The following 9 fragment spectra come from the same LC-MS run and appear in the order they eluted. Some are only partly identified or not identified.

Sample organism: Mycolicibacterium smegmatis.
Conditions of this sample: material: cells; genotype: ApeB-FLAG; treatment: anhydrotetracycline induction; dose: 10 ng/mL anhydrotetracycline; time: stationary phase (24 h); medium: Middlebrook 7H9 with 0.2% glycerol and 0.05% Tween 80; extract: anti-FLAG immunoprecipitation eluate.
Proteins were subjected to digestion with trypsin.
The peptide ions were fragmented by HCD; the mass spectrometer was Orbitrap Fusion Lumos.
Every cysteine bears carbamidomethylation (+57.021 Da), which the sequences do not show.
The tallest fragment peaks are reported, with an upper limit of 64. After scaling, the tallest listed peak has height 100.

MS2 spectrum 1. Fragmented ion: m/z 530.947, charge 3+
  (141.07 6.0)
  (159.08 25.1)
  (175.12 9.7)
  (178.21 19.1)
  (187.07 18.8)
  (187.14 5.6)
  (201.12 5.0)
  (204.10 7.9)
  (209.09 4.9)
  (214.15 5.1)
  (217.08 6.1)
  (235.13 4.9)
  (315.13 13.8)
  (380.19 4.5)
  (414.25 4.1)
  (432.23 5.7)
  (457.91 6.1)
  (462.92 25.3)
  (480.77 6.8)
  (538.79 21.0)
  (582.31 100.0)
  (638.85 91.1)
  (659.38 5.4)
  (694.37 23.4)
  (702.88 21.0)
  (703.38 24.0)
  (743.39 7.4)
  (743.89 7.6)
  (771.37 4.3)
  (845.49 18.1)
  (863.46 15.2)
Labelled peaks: {"175.12": "y(1) +R", "863.46": "y(7)", "432.23": "y(7)++", "538.79": "y(9)++ +GR", "582.31": "y(10)++ +S", "638.85": "y(11)++ +L", "702.88": "y(12)++ +Q", "187.07": "b(2) +DA", "315.13": "b(3) +Q", "694.37": "y(12)-NH3++", "159.08": "a(2)", "201.12": "int(LS)", "414.25": "int(LSGR)", "703.38": "y(12)++ isotope"}
Best candidate: DAQLSGRPFLTTER (0.90)
Calculated mass: 1589.8162 Da; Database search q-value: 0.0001

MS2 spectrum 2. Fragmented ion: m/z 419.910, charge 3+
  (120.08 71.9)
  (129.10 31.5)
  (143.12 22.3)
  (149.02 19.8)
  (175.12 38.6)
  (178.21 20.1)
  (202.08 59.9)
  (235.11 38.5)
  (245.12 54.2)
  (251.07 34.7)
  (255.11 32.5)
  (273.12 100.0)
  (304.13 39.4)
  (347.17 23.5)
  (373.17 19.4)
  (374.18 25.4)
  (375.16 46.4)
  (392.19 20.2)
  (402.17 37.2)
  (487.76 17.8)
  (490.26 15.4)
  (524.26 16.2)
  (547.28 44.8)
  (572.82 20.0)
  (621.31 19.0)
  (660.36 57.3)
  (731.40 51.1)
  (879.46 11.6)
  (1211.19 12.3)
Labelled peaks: {"175.12": "y(1) +R", "490.26": "y(4) +SID", "547.28": "y(5) +G", "660.36": "y(6) +L", "731.40": "y(7) +A", "487.76": "y(9)++ +DK", "572.82": "y(11)++ +GL", "273.12": "y(2)-NH3", "143.12": "a(2)"}
Best candidate: LGLDKALGSIDR (0.99)
Calculated mass: 1256.7089 Da; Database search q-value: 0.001

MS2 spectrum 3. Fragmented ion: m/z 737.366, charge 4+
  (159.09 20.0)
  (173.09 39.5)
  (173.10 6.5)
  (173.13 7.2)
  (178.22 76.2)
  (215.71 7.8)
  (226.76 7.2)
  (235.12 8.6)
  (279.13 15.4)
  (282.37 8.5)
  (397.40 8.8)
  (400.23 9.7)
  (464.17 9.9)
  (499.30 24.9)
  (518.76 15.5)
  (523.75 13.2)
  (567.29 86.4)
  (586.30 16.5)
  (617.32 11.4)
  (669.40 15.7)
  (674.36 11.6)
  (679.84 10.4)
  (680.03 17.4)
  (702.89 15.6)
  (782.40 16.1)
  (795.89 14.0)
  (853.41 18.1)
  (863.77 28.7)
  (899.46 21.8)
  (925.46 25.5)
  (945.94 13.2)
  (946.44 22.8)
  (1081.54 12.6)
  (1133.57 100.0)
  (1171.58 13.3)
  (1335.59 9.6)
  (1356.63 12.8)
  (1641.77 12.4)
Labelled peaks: {"499.30": "y(5)", "669.40": "y(7) +VA", "899.46": "y(9) +DD", "518.76": "y(10)++ +H", "1133.57": "y(11) +P", "567.29": "y(11)++", "945.94": "y(18)++", "925.46": "y(26)+++", "173.09": "b(2) +TA", "1171.58": "b(11)", "586.30": "b(11)++", "235.12": "int(PH)", "159.09": "Imm-W", "946.44": "y(18)++ isotope"}
Best candidate: TAADLRVESLDADGNWVPHDDVAPLGGR (0.90)
Calculated mass: 2945.4268 Da; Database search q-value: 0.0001

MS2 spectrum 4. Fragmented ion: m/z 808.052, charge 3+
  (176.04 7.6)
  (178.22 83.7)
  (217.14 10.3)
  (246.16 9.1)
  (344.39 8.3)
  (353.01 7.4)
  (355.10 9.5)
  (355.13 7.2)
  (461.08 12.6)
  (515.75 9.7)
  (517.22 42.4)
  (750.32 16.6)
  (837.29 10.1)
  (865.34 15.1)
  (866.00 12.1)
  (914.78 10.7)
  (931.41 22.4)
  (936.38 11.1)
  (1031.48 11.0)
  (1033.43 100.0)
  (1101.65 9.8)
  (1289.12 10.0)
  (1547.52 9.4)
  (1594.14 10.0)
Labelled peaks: {"246.16": "y(2) +AR", "750.32": "y(6)", "865.34": "y(7) +D", "936.38": "y(8) +A", "1033.43": "y(9) +P", "517.22": "y(9)++", "931.41": "b(10)", "217.14": "a(2)"}
Best candidate: MLAASEAGAEVFLVPADNCTEAR (0.90)
Calculated mass: 2421.1304 Da; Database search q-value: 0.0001

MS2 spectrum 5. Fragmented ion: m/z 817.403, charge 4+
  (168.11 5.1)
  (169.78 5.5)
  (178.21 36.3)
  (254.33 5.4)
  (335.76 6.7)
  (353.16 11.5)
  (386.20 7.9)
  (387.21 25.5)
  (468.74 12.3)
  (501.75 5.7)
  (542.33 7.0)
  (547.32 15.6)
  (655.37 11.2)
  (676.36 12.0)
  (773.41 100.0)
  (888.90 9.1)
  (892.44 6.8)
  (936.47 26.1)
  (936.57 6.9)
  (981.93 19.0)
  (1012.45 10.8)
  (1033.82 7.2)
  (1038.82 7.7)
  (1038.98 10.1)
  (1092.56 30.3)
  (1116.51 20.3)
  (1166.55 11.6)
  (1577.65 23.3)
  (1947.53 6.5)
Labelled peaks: {"547.32": "y(5)", "676.36": "y(6) +E", "773.41": "y(7) +P", "387.21": "y(7)++", "936.47": "y(8) +Y", "468.74": "y(8)++", "1092.56": "y(10) +GV", "353.16": "b(4)", "1012.45": "b(10)", "1577.65": "b(14)", "888.90": "b(16)++ +KA", "981.93": "b(18)++ +GE", "1116.51": "b(21)++ +LVG", "386.20": "int(KAGE)"}
Best candidate: HSGAPSFEQACEYLKAGELVGVYPEATISR (0.90)
Calculated mass: 3265.5714 Da; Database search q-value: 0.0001

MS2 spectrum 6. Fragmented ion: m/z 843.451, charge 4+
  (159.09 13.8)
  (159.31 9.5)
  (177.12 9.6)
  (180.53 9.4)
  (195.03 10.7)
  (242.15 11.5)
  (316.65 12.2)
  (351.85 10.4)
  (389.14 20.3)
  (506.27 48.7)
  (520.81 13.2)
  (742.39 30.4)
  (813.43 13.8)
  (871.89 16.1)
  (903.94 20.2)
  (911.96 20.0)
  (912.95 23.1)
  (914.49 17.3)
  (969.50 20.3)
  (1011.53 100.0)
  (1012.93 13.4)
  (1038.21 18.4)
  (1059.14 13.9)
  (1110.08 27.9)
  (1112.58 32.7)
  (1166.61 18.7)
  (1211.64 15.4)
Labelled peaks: {"742.39": "y(6)", "813.43": "y(7) +A", "914.49": "y(8) +T", "1011.53": "y(9) +P", "506.27": "y(9)++", "1112.58": "y(10) +T", "1211.64": "y(11) +V", "242.15": "b(3) +GAL", "389.14": "int(SDW)", "159.09": "Imm-W"}
Best candidate: GALSDWIVIEDSKIKNYQVVTPTAWNIGPR (0.60)

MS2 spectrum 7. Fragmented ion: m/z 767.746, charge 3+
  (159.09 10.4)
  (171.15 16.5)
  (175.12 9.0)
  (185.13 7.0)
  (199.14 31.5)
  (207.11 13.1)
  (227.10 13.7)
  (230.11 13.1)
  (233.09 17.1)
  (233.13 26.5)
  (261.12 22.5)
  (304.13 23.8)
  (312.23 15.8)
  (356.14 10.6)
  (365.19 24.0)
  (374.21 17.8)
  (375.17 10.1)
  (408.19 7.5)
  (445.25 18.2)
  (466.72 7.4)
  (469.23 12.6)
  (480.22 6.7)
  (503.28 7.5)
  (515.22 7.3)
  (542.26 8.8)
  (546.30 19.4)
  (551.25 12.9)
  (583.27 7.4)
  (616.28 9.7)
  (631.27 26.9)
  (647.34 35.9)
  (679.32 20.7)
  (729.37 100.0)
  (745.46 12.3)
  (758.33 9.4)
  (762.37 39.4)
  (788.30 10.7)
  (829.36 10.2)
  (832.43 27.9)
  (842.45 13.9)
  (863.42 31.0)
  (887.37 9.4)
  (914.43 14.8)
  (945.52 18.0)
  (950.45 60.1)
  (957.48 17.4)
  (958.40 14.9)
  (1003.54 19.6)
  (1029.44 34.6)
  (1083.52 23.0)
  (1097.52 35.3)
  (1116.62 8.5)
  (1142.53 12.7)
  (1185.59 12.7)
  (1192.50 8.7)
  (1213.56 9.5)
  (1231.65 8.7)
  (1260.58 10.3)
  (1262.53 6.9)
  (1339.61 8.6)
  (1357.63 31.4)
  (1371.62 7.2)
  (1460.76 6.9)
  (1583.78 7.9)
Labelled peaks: {"503.28": "y(4)", "729.37": "y(6) +PE", "365.19": "y(6)++", "842.45": "y(7) +I", "957.48": "y(8) +D", "1185.59": "y(10) +DL", "745.46": "b(7)", "1003.54": "b(9) +EE", "1116.62": "b(10) +I", "1231.65": "b(11) +D"}
Best candidate: AKFTALLEEIDLDIPEELNK (0.90)
Calculated mass: 2300.2151 Da; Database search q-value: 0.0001
Likely also present: VVIFGAGMGLPYFSTDTTAAQR/3 at m/z 768.06, with y(1) 175.12, b(2) 199.14, b(3) 312.23, y(3) 374.21, y(4) 445.25, y(5) 546.30, y(6) 647.34, y(7) 762.37, b(9) 832.43, y(8) 863.42, b(10) 945.52, y(9) 950.45, y(10) 1097.52, y(11) 1260.58, y(12) 1357.63

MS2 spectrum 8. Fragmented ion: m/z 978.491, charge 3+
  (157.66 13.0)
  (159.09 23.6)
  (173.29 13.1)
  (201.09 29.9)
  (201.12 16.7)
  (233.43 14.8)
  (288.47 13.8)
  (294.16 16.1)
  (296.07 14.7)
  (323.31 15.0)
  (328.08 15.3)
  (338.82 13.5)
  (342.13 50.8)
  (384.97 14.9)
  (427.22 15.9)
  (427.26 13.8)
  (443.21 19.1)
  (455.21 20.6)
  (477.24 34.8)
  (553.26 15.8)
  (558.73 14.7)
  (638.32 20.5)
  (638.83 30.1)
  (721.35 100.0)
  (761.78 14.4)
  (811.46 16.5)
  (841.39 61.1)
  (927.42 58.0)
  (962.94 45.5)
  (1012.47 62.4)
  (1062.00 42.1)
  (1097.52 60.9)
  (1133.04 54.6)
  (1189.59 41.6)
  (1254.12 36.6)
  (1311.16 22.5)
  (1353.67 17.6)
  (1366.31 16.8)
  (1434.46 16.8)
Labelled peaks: {"477.24": "y(5)", "638.32": "y(14)++", "841.39": "y(18)++", "927.42": "y(20)++ +GD", "962.94": "y(21)++ +A", "1012.47": "y(22)++ +V", "1062.00": "y(23)++ +V", "1097.52": "y(24)++ +A", "1133.04": "y(25)++ +A", "1189.59": "y(26)++ +L", "1254.12": "y(27)++ +E", "201.09": "b(2) +EA", "427.26": "b(4) +LL", "811.46": "b(8)", "638.83": "y(14)++ isotope"}
Best candidate: EALLELAAVVAGDFGSDRTGALGGADSAGSR (0.90)
Calculated mass: 2932.4526 Da; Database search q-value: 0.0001

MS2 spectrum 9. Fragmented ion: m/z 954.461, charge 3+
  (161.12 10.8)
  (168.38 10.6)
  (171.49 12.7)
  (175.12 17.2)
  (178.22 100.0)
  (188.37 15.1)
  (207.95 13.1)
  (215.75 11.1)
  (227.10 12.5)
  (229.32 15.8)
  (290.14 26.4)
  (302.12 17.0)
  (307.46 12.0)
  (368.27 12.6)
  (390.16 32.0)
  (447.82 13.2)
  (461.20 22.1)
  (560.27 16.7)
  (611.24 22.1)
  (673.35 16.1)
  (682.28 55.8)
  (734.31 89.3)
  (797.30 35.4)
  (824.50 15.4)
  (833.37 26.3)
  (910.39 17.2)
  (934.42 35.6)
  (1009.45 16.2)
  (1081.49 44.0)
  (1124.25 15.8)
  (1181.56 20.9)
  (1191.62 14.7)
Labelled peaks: {"175.12": "y(1) +R", "290.14": "y(2) +D", "734.31": "y(6)", "833.37": "y(7) +V", "934.42": "y(8) +T", "1081.49": "y(9) +F", "611.24": "b(6)", "682.28": "b(7) +A", "797.30": "b(8) +D", "910.39": "b(9) +L", "1009.45": "b(10) +V", "227.10": "int(PE)", "390.16": "int(PEY)", "461.20": "int(PEYA)", "560.27": "int(PEYAV)"}
Best candidate: (pyro)-QAADQNADLVVLPEYAVFTVPTMDDR (0.90)
Calculated mass: 2860.3589 Da; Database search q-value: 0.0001